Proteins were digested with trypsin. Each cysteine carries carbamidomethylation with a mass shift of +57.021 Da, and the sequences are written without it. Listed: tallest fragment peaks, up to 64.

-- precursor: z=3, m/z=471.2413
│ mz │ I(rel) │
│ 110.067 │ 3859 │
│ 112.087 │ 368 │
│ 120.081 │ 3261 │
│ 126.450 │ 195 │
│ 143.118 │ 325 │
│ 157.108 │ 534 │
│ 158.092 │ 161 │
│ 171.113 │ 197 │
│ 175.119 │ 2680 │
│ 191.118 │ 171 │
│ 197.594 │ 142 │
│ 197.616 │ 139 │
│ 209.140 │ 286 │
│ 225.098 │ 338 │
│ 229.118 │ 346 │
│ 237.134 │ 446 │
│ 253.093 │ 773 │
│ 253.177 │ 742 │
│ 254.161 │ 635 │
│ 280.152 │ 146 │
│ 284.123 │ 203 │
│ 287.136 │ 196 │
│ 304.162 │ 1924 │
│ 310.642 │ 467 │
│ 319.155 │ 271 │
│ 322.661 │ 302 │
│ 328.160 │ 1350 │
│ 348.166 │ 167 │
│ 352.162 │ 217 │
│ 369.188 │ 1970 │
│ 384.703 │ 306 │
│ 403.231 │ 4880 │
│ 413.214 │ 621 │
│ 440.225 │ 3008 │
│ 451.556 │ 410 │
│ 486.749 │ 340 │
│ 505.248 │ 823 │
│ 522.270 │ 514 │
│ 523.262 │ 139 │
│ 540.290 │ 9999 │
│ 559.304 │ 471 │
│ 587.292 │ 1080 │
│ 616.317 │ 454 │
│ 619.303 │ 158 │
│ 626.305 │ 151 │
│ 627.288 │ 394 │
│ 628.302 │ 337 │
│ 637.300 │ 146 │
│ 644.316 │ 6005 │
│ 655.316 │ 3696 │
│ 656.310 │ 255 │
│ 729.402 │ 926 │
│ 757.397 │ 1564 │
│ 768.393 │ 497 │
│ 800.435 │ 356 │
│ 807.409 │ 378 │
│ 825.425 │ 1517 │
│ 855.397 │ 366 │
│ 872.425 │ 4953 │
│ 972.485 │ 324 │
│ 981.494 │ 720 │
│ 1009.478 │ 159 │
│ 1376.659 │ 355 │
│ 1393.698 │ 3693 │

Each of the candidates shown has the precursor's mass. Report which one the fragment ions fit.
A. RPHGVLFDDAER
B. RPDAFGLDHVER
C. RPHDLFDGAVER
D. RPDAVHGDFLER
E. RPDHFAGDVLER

B, sequence RPDAFGLDHVER. Matching the b and y ions to the spectrum gives 5 for A, 25 for B, 8 for C, 10 for D and 7 for E.

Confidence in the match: 99%
Peak identities: y1 at 175.12; y2 at 304.16; y3 at 403.23; y4 at 540.29; y5 at 655.32; y5 2+ at 328.16; y6 at 768.39; y6 2+ at 384.70; y7 at 825.43; y7 2+ at 413.21; y8 at 972.49; y8 2+ at 486.75; y9 2+ at 522.27; y11 2+ at 628.30; b2 at 254.16; b3 at 369.19; b4 at 440.23; b5 at 587.29; b6 at 644.32; b6 2+ at 322.66; b7 at 757.40; b8 at 872.43; b9 at 1009.48; b9 2+ at 505.25; b11 2+ at 619.30; y1-H2O at 157.11; y1-NH3 at 158.09; y2-NH3 at 287.14; y4-NH3 at 523.26; y5-H2O at 637.30; y5-H2O 2+ at 319.16; y7-H2O at 807.41; b2-NH3 at 237.13; b3-NH3 at 352.16; b6-H2O at 626.31; b6-NH3 at 627.29; b8-NH3 at 855.40; a6 at 616.32; a7 at 729.40; a9 at 981.49; int(GL-CO) at 143.12; int(GL) at 171.11; int(DH-CO) at 225.10; int(LD) at 229.12; int(DH) at 253.09; int(PDA) at 284.12; imm(R-NH3) at 112.09; imm(F) at 120.08